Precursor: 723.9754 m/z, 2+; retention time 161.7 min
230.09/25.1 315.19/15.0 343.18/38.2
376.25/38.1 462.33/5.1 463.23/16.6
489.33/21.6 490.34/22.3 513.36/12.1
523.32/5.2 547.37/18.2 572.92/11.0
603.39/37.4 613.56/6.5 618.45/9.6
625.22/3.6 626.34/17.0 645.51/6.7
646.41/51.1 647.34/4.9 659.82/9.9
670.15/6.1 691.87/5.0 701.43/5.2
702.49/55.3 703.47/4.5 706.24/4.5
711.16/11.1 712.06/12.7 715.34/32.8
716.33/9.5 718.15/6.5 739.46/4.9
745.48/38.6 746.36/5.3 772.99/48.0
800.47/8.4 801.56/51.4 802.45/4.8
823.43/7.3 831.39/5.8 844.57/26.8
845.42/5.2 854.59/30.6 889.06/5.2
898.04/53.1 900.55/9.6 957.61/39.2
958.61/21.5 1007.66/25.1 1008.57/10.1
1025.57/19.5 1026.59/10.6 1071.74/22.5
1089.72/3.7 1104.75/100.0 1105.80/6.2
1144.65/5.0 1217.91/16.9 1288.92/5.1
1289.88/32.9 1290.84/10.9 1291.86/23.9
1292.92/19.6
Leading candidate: [TMT6plex]-LGFVVGRLK[TMT6plex]
ID confidence: very likely
Modifications: a TMT 6/10/11-plex tag on the N-terminus and a TMT 6/10/11-plex tag on K9
Molecular formula: C63[13C]8H121N15[15N]2O14
Backbone bonds with an ion: 7 of 8
Protein match: 5-taurinomethyluridine-[tRNA] synthase subunit MTO1, mitochondrial (MTO1, Q9Y2Z2)
Taxon: Homo sapiens
Order taken from the database: G2-F3
Peak assignments:
- a1, 315.19
- b1, 343.18
- y1, 376.25
- y2, 489.33
- b3, 547.37
- a4, 618.45
- y3, 645.51
- b4, 646.41
- b4 iso1, 647.34
- y4, 702.49
- y4 iso1, 703.47
- prec-H2O(2+), 715.34
- b5, 745.48
- b5 iso1, 746.36
- y5, 801.56
- y6, 900.55
- b7, 958.61
- b8, 1071.74
- y8, 1104.75
- y8 iso1, 1105.80

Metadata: The sample was prepared from Homo sapiens. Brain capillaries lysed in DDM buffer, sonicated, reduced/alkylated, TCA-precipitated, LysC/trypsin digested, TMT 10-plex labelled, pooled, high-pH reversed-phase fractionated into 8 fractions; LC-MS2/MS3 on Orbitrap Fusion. Digested with trypsin. Spectra were acquired by CID fragmentation; the instrument was Orbitrap Fusion. Fragments were measured at unit resolution, so match them within 0.5 m/z.